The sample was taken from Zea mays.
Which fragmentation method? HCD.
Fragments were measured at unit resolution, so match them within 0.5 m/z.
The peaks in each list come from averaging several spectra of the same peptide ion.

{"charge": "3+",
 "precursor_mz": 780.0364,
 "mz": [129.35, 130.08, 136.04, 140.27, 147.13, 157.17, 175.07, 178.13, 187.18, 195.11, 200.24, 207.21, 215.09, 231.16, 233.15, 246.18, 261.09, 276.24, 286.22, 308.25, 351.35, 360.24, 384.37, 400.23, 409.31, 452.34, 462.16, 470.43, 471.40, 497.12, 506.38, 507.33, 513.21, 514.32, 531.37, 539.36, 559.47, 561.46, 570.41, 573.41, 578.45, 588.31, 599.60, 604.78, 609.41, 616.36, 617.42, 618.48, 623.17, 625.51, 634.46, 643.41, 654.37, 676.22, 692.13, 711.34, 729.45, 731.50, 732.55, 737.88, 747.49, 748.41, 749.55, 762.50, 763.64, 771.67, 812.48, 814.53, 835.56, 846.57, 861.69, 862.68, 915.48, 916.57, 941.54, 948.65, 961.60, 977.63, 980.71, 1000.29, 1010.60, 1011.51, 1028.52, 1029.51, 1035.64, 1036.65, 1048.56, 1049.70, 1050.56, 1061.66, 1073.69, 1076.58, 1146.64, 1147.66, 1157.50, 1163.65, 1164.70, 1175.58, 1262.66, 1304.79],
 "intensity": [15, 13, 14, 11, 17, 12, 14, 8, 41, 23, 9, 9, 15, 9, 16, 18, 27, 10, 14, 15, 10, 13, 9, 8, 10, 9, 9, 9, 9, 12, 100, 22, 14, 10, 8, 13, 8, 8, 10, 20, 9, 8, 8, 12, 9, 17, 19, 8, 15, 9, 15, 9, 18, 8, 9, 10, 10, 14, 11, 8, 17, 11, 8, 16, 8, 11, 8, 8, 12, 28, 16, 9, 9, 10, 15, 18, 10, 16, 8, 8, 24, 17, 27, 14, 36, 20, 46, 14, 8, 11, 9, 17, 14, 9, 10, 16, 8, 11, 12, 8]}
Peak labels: {"147.13": "y1 +K", "246.18": "y2 +V", "409.31": "y3 +Y", "506.38": "y4 +P", "634.46": "y5 +Q", "747.49": "y6 +L", "861.69": "y7 +N", "948.65": "y8 +S", "1035.64": "y9 +S", "1163.65": "y10 +Q", "814.53": "y14++", "195.11": "b2 +GH", "308.25": "b3 +I", "452.34": "b5 +GS", "539.36": "b6 +S", "654.37": "b7 +N(deam)", "711.34": "b8 +G", "812.48": "b9 +T", "941.54": "b10 +E", "471.40": "b10++", "1028.52": "b11 +S", "1175.58": "b12 +F", "588.31": "b12++", "617.42": "y5-NH3", "1146.64": "y10-NH3", "136.04": "immonium Y", "507.33": "y4 isotope", "618.48": "y5-NH3 isotope", "862.68": "y7 isotope", "1029.51": "b11 isotope", "1036.65": "y9 isotope", "1147.66": "y10-NH3 isotope", "1164.70": "y10 isotope"}
Plausible peptides:
1. GHIGSSN(deam)GTESFQSSNLQPYVK: 0.99
PTMs: deamidation on N7; Calculated monoisotopic mass: 2337.0873 Da; Intensity explained: 40%; Order taken from the database: G1-H2, G4-S5